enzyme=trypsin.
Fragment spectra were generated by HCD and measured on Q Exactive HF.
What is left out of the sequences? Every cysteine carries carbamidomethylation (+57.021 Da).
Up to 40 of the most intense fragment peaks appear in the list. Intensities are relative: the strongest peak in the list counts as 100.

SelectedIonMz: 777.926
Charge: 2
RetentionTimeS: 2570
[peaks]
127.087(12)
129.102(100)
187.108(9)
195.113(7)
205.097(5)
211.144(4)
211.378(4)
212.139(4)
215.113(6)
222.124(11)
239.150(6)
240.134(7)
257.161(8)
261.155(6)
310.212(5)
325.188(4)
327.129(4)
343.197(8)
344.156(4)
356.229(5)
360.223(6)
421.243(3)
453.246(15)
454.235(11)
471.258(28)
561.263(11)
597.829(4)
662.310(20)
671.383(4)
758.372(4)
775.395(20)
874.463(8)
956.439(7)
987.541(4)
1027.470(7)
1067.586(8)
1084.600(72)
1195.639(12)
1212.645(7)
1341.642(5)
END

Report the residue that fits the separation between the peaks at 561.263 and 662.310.
The gap amounts to 101.047; the matching residue is threonine (T) at residue mass 101.048.

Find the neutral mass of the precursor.
The neutral mass is 1553.837 Da, from (m/z − 1.00728) × 2.

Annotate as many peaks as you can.
129.102 (y1-H2O), 187.108 (a2), 211.144 (int(PL)), 257.161 (int(KQ)), 261.155 (y2), 310.212 (int(PLV)), 325.188 (b3-H2O), 343.197 (b3), 356.229 (int(VKQ)), 453.246 (b4-H2O), 471.258 (b4), 561.263 (y5), 597.829 (y11-H2O++), 662.310 (y6), 758.372 (y7-NH3), 775.395 (y7), 874.463 (y8), 987.541 (y9), 1084.600 (y10), 1195.639 (y11-NH3)

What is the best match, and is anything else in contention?
DVKQPLVLTGNENK (confidence 0.99)

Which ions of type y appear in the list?
y2, y5, y6, y7, y8, y9 and y10.